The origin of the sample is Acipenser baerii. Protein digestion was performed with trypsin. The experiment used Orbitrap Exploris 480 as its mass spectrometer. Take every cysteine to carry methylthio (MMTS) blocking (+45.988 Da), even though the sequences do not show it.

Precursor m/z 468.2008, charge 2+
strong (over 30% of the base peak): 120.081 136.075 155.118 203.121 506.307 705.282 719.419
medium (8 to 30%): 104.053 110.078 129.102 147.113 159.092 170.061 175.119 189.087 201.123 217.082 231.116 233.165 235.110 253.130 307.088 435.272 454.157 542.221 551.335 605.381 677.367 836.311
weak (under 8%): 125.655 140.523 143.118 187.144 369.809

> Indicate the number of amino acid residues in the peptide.
Number of residues: 7.

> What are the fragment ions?
175.119 y(1) +R, 542.221 y(4) +AFC, 705.282 y(5) +Y, 231.116 b(2) +VM, 307.088 y(2)-NH3, 454.157 y(3)-NH3, 203.121 a(2), 235.110 internal YA, 104.053 M immonium, 120.081 F immonium, 136.075 Y immonium

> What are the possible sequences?
VMYAFCR (0.98)